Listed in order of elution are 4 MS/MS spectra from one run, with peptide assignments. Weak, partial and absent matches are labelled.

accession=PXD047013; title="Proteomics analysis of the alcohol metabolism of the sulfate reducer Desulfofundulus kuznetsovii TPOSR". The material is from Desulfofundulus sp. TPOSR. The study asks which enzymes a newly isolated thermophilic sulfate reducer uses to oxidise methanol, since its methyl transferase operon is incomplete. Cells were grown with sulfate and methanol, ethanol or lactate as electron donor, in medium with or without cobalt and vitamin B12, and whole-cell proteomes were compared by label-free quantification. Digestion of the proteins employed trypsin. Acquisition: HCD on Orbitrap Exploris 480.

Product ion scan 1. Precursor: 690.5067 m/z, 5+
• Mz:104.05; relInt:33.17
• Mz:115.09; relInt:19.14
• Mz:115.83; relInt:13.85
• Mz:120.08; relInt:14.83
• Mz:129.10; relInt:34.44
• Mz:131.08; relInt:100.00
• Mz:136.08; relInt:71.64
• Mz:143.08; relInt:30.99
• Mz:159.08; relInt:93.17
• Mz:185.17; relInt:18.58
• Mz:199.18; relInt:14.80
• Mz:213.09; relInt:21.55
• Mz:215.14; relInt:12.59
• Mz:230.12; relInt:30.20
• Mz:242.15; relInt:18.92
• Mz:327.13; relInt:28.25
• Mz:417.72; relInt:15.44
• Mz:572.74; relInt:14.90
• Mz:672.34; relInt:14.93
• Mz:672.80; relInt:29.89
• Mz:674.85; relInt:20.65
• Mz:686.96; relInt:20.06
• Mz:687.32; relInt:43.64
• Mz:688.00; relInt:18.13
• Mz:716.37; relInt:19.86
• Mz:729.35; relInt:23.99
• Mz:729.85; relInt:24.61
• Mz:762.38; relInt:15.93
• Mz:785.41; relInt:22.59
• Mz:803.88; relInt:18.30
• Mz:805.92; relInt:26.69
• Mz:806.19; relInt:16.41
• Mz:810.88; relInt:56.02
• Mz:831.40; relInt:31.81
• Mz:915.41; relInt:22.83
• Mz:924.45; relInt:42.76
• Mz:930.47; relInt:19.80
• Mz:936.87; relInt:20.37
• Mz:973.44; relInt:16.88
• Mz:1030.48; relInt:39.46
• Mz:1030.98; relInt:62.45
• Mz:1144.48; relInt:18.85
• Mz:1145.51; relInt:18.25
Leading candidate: no peptide assigned

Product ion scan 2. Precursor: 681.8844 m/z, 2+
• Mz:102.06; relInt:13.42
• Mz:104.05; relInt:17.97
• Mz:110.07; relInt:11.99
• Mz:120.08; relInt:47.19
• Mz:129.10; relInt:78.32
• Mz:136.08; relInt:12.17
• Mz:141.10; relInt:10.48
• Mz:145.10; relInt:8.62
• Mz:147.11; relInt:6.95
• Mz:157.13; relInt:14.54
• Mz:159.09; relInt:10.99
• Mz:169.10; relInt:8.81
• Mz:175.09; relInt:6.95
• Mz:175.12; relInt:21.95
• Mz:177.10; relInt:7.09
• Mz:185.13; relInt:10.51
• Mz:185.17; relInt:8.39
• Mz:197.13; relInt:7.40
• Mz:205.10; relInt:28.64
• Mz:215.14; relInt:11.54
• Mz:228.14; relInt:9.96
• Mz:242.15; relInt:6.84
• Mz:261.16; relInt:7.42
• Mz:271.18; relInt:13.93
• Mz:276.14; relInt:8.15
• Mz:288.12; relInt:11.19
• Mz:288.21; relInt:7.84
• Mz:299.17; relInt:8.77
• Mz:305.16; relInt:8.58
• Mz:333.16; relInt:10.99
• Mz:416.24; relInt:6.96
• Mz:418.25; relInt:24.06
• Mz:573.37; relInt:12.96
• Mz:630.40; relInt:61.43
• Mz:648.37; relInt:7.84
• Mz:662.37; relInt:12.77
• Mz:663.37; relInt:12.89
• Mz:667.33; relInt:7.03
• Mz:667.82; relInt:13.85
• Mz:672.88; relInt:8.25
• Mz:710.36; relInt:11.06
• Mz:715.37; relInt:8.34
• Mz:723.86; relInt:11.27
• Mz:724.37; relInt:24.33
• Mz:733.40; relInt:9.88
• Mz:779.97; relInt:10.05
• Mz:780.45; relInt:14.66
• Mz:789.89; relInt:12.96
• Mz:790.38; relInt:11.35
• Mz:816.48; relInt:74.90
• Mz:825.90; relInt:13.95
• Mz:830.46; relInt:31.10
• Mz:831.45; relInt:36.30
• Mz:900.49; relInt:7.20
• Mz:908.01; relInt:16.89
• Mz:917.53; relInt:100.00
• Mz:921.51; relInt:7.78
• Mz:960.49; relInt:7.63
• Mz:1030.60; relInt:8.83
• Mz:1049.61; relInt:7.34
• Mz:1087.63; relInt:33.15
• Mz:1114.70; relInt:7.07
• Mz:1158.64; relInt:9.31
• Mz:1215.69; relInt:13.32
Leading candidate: FGAGLTWGATLLR
Match confidence: high
Could also be: nothing close
Calculated monoisotopic mass: 1361.7456 Da
Precursor mass error: +6.4 ppm
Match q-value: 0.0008
From protein: Beta-ketoacyl-[acyl-carrier-protein] synthase III (fabH, A0A1M6ELZ2)
Protein positions: 317-329
Peptide ends: one end was not made by the enzyme
Fragment assignments:
• Mz:102.06; relInt:13.42; label:?
• Mz:104.05; relInt:17.97; label:?
• Mz:110.07; relInt:11.99; label:?
• Mz:120.08; relInt:47.19; label:F immonium
• Mz:129.10; relInt:78.32; label:?
• Mz:136.08; relInt:12.17; label:?
• Mz:141.10; relInt:10.48; label:?
• Mz:145.10; relInt:8.62; label:?
• Mz:147.11; relInt:6.95; label:?
• Mz:157.13; relInt:14.54; label:?
• Mz:159.09; relInt:10.99; label:W immonium
• Mz:169.10; relInt:8.81; label:?
• Mz:175.09; relInt:6.95; label:?
• Mz:175.12; relInt:21.95; label:y1
• Mz:177.10; relInt:7.09; label:a2
• Mz:185.13; relInt:10.51; label:?
• Mz:185.17; relInt:8.39; label:?
• Mz:197.13; relInt:7.40; label:internal LT-H2O
• Mz:205.10; relInt:28.64; label:b2
• Mz:215.14; relInt:11.54; label:internal LT
• Mz:228.14; relInt:9.96; label:?
• Mz:242.15; relInt:6.84; label:internal AGL
• Mz:261.16; relInt:7.42; label:?
• Mz:271.18; relInt:13.93; label:y2-NH3
• Mz:276.14; relInt:8.15; label:b3
• Mz:288.12; relInt:11.19; label:?
• Mz:288.21; relInt:7.84; label:y2
• Mz:299.17; relInt:8.77; label:internal GAGL
• Mz:305.16; relInt:8.58; label:a4
• Mz:333.16; relInt:10.99; label:b4
• Mz:416.24; relInt:6.96; label:?
• Mz:418.25; relInt:24.06; label:?
• Mz:573.37; relInt:12.96; label:y5
• Mz:630.40; relInt:61.43; label:y6
• Mz:648.37; relInt:7.84; label:?
• Mz:662.37; relInt:12.77; label:?
• Mz:663.37; relInt:12.89; label:?
• Mz:667.33; relInt:7.03; label:?
• Mz:667.82; relInt:13.85; label:?
• Mz:672.88; relInt:8.25; label:precursor-H2O++
• Mz:710.36; relInt:11.06; label:?
• Mz:715.37; relInt:8.34; label:?
• Mz:723.86; relInt:11.27; label:?
• Mz:724.37; relInt:24.33; label:?
• Mz:733.40; relInt:9.88; label:?
• Mz:779.97; relInt:10.05; label:?
• Mz:780.45; relInt:14.66; label:?
• Mz:789.89; relInt:12.96; label:?
• Mz:790.38; relInt:11.35; label:?
• Mz:816.48; relInt:74.90; label:y7
• Mz:825.90; relInt:13.95; label:?
• Mz:830.46; relInt:31.10; label:?
• Mz:831.45; relInt:36.30; label:?
• Mz:900.49; relInt:7.20; label:y8-NH3
• Mz:908.01; relInt:16.89; label:?
• Mz:917.53; relInt:100.00; label:y8
• Mz:921.51; relInt:7.78; label:?
• Mz:960.49; relInt:7.63; label:?
• Mz:1030.60; relInt:8.83; label:y9
• Mz:1049.61; relInt:7.34; label:?
• Mz:1087.63; relInt:33.15; label:y10
• Mz:1114.70; relInt:7.07; label:?
• Mz:1158.64; relInt:9.31; label:?
• Mz:1215.69; relInt:13.32; label:y12

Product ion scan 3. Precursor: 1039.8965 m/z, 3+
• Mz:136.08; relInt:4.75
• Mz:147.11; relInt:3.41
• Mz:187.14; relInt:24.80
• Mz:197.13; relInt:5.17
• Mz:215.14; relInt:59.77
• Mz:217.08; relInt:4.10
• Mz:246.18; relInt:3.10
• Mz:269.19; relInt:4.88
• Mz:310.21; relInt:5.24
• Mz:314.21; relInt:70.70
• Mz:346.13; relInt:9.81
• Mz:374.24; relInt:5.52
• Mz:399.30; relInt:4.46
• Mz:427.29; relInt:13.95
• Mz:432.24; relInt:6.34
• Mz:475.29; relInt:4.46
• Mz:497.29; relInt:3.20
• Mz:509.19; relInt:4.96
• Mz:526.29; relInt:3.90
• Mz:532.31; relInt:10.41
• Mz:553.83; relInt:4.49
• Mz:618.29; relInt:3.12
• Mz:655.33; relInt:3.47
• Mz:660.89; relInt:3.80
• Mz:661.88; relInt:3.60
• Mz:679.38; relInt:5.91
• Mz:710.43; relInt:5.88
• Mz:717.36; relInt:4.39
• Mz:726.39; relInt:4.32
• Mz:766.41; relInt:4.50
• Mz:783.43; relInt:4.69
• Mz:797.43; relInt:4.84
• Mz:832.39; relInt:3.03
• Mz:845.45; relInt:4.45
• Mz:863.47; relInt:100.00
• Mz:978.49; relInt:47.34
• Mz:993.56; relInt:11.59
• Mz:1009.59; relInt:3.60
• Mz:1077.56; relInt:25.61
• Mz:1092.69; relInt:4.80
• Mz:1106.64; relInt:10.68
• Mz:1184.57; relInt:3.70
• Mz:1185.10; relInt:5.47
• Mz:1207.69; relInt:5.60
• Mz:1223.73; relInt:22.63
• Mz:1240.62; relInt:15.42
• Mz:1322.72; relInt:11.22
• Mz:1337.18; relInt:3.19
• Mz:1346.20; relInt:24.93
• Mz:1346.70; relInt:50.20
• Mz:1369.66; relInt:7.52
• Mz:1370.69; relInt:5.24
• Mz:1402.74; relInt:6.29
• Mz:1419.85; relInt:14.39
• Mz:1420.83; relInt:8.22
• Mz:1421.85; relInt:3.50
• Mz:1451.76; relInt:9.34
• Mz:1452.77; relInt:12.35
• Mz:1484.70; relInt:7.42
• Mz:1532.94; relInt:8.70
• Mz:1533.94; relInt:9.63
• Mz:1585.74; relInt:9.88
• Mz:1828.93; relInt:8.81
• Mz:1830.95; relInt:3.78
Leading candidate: TLVLPLLGREM[+15.9949]PVIAD[+14.0157]EYVDPSFGTGAVK
Match confidence: very low
Could also be: TLVLPLLGR[+14.0157]EM[+15.9949]PVIADEYVDPSFGTGAVK (very low); TLVLPLLGRE[+14.0157]M[+15.9949]PVIADEYVDPSFGTGAVK (very low)
The fragments leave the site open.
Fragment assignments (best match):
• Mz:136.08; relInt:4.75; label:Y immonium
• Mz:147.11; relInt:3.41; label:y1
• Mz:187.14; relInt:24.80; label:a2
• Mz:197.13; relInt:5.17; label:b2-H2O
• Mz:215.14; relInt:59.77; label:b2
• Mz:217.08; relInt:4.10; label:?
• Mz:246.18; relInt:3.10; label:y2
• Mz:269.19; relInt:4.88; label:?
• Mz:310.21; relInt:5.24; label:internal VLP
• Mz:314.21; relInt:70.70; label:b3
• Mz:346.13; relInt:9.81; label:?
• Mz:374.24; relInt:5.52; label:y4
• Mz:399.30; relInt:4.46; label:a4
• Mz:427.29; relInt:13.95; label:b4
• Mz:432.24; relInt:6.34; label:y9++
• Mz:475.29; relInt:4.46; label:y5
• Mz:497.29; relInt:3.20; label:?
• Mz:509.19; relInt:4.96; label:?
• Mz:526.29; relInt:3.90; label:?
• Mz:532.31; relInt:10.41; label:y6
• Mz:553.83; relInt:4.49; label:?
• Mz:618.29; relInt:3.12; label:?
• Mz:655.33; relInt:3.47; label:?
• Mz:660.89; relInt:3.80; label:?
• Mz:661.88; relInt:3.60; label:?
• Mz:679.38; relInt:5.91; label:y7
• Mz:710.43; relInt:5.88; label:?
• Mz:717.36; relInt:4.39; label:?
• Mz:726.39; relInt:4.32; label:?
• Mz:766.41; relInt:4.50; label:y8
• Mz:783.43; relInt:4.69; label:?
• Mz:797.43; relInt:4.84; label:?
• Mz:832.39; relInt:3.03; label:?
• Mz:845.45; relInt:4.45; label:y9-H2O
• Mz:863.47; relInt:100.00; label:y9
• Mz:978.49; relInt:47.34; label:y10
• Mz:993.56; relInt:11.59; label:?
• Mz:1009.59; relInt:3.60; label:?
• Mz:1077.56; relInt:25.61; label:y11
• Mz:1092.69; relInt:4.80; label:b10
• Mz:1106.64; relInt:10.68; label:?
• Mz:1184.57; relInt:3.70; label:y22++
• Mz:1185.10; relInt:5.47; label:?
• Mz:1207.69; relInt:5.60; label:?
• Mz:1223.73; relInt:22.63; label:?
• Mz:1240.62; relInt:15.42; label:y12
• Mz:1322.72; relInt:11.22; label:?
• Mz:1337.18; relInt:3.19; label:y25-H2O++
• Mz:1346.20; relInt:24.93; label:y25++
• Mz:1346.70; relInt:50.20; label:y25++ 13C
• Mz:1369.66; relInt:7.52; label:y13
• Mz:1370.69; relInt:5.24; label:?
• Mz:1402.74; relInt:6.29; label:y26++
• Mz:1419.85; relInt:14.39; label:?
• Mz:1420.83; relInt:8.22; label:?
• Mz:1421.85; relInt:3.50; label:?
• Mz:1451.76; relInt:9.34; label:?
• Mz:1452.77; relInt:12.35; label:?
• Mz:1484.70; relInt:7.42; label:?
• Mz:1532.94; relInt:8.70; label:?
• Mz:1533.94; relInt:9.63; label:?
• Mz:1585.74; relInt:9.88; label:?
• Mz:1828.93; relInt:8.81; label:?
• Mz:1830.95; relInt:3.78; label:?

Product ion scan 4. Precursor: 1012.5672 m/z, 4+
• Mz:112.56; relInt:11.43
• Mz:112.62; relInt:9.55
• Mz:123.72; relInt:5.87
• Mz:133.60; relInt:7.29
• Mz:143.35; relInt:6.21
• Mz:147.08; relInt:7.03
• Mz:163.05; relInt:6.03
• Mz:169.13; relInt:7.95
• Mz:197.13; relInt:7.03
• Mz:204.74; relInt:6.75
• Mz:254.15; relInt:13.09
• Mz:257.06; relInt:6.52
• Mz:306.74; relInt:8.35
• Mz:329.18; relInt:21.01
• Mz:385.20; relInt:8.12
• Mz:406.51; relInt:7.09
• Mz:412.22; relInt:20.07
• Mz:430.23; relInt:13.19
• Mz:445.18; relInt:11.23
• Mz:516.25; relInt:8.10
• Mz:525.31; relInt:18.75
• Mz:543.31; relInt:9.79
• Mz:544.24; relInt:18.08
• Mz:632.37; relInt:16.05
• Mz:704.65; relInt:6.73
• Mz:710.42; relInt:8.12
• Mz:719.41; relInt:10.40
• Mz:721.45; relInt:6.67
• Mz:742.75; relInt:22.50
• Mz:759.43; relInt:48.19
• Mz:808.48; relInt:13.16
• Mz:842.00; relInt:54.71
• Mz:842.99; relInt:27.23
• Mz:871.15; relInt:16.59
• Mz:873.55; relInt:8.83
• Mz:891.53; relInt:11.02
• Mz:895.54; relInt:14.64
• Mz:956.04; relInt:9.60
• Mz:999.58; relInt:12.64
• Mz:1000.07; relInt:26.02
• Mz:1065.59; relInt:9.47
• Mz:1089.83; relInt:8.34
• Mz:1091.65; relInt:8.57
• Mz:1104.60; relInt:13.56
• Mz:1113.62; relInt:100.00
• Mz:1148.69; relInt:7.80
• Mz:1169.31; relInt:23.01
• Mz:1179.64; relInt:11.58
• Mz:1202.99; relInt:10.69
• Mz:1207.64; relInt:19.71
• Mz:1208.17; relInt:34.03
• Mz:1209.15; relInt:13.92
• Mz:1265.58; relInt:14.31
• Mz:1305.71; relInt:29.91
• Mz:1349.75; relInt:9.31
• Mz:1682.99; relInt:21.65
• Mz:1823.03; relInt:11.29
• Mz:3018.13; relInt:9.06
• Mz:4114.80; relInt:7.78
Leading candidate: ISGALTPVLKELGASPVGMPMSEVPEALQTGIIKGLVSSR[+14.0157]
Match confidence: very low
Could also be: nothing close
Fragment assignments:
• Mz:112.56; relInt:11.43; label:?
• Mz:112.62; relInt:9.55; label:?
• Mz:123.72; relInt:5.87; label:?
• Mz:133.60; relInt:7.29; label:?
• Mz:143.35; relInt:6.21; label:?
• Mz:147.08; relInt:7.03; label:?
• Mz:163.05; relInt:6.03; label:?
• Mz:169.13; relInt:7.95; label:internal PV-CO
• Mz:197.13; relInt:7.03; label:internal PV
• Mz:204.74; relInt:6.75; label:?
• Mz:254.15; relInt:13.09; label:internal PVG
• Mz:257.06; relInt:6.52; label:?
• Mz:306.74; relInt:8.35; label:?
• Mz:329.18; relInt:21.01; label:b4
• Mz:385.20; relInt:8.12; label:?
• Mz:406.51; relInt:7.09; label:?
• Mz:412.22; relInt:20.07; label:?
• Mz:430.23; relInt:13.19; label:?
• Mz:445.18; relInt:11.23; label:internal PMSE
• Mz:516.25; relInt:8.10; label:?
• Mz:525.31; relInt:18.75; label:b6-H2O
• Mz:543.31; relInt:9.79; label:b6
• Mz:544.24; relInt:18.08; label:internal PMSEV
• Mz:632.37; relInt:16.05; label:y6
• Mz:704.65; relInt:6.73; label:?
• Mz:710.42; relInt:8.12; label:b15-H2O++
• Mz:719.41; relInt:10.40; label:b15++
• Mz:721.45; relInt:6.67; label:?
• Mz:742.75; relInt:22.50; label:y21+++
• Mz:759.43; relInt:48.19; label:b16-NH3++
• Mz:808.48; relInt:13.16; label:b17-H2O++
• Mz:842.00; relInt:54.71; label:y16++
• Mz:842.99; relInt:27.23; label:?
• Mz:871.15; relInt:16.59; label:?
• Mz:873.55; relInt:8.83; label:y8
• Mz:891.53; relInt:11.02; label:y17++
• Mz:895.54; relInt:14.64; label:?
• Mz:956.04; relInt:9.60; label:y18++
• Mz:999.58; relInt:12.64; label:y19++
• Mz:1000.07; relInt:26.02; label:y19++ 13C
• Mz:1065.59; relInt:9.47; label:?
• Mz:1089.83; relInt:8.34; label:?
• Mz:1091.65; relInt:8.57; label:b11-H2O
• Mz:1104.60; relInt:13.56; label:y21-H2O++
• Mz:1113.62; relInt:100.00; label:y21++
• Mz:1148.69; relInt:7.80; label:?
• Mz:1169.31; relInt:23.01; label:?
• Mz:1179.64; relInt:11.58; label:?
• Mz:1202.99; relInt:10.69; label:?
• Mz:1207.64; relInt:19.71; label:y23++
• Mz:1208.17; relInt:34.03; label:?
• Mz:1209.15; relInt:13.92; label:?
• Mz:1265.58; relInt:14.31; label:?
• Mz:1305.71; relInt:29.91; label:y25++
• Mz:1349.75; relInt:9.31; label:precursor+++
• Mz:1682.99; relInt:21.65; label:y16
• Mz:1823.03; relInt:11.29; label:?
• Mz:3018.13; relInt:9.06; label:?
• Mz:4114.80; relInt:7.78; label:?